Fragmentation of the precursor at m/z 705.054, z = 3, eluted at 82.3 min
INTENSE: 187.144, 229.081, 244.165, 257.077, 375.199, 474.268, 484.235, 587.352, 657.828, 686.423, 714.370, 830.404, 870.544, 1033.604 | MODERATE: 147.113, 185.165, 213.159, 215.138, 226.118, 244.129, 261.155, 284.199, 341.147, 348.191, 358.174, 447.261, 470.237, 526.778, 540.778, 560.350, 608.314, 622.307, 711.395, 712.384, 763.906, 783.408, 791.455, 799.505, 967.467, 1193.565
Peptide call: (+26)-DDFKGLQHLYALVLVNNK
Match probability: 75%
Other possibilities: none of these (confidence 25%)
Peak annotations:
y1	147.11
LV-CO internal	185.17
LV internal	213.16
a2	229.08
y2-NH3	244.13
b2	257.08
y2	261.16
ALV internal	284.20
LYA internal	348.19
y3-NH3	358.17
y3	375.20
YALV internal	447.26
y4	474.27
b8^2+	484.24
b9^2+	540.78
y5	587.35
b10^2+	622.31
b11^2+	657.83
y6	686.42
b12^2+	714.37
b13^2+	763.91
y14^2+	791.46
y7	799.51
b7	830.40
y8	870.54
b8	967.47
y9	1033.60

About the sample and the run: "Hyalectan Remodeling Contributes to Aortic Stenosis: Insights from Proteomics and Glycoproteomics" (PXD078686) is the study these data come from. The sample originates from Homo sapiens. Recorded for this sample: material: aortic valve leaflet; extract: 4 M guanidine hydrochloride extract (core matrisome), deglycosylated. Protease: trypsin. Note that the data were acquired on Q Exactive HF with HCD fragmentation.